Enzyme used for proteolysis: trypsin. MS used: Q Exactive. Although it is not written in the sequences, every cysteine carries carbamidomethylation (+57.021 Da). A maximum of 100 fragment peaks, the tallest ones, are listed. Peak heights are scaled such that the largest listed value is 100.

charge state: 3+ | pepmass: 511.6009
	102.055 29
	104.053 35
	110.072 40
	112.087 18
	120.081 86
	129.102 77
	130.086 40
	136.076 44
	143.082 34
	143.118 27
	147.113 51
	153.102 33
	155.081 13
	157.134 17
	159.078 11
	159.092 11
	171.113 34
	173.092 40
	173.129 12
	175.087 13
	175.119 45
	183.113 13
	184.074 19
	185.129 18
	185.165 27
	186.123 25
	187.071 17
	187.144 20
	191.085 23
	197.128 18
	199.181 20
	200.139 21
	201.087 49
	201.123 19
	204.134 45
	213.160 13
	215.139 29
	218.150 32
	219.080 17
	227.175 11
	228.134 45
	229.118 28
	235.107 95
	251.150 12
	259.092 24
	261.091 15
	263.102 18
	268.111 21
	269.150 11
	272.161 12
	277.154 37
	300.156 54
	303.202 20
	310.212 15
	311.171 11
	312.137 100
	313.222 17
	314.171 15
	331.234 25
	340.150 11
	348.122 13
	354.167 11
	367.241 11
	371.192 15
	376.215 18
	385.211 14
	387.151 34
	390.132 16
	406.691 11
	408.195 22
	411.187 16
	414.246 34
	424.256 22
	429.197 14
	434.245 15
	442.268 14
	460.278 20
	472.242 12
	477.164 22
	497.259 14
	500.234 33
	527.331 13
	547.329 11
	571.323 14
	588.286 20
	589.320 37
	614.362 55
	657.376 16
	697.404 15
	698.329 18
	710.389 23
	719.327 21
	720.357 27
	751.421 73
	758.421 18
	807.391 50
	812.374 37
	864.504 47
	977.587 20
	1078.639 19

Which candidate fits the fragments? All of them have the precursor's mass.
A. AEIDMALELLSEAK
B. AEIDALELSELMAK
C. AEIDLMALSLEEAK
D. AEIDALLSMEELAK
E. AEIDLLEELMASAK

Option D: AEIDALLSMEELAK. How many b and y ions does each candidate match? 5 for A, 6 for B, 6 for C, 11 for D and 6 for E.

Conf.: 0.99
Assigned peaks: y1 = 147.113; y2 = 218.150; y3 = 331.234; y4 = 460.278; y5 = 589.320; y6 = 720.357; y7 = 807.391; b2 = 201.087; b3 = 314.171; b4 = 429.197; b5 = 500.234; y1-H2O = 129.102; y1-NH3 = 130.086; y2-H2O = 200.139; y2-NH3 = 201.123; y3-H2O = 313.222; y4-H2O = 442.268; b4-H2O = 411.187; a2 = 173.092; a5 = 472.242; immonium E = 102.055; immonium M = 104.053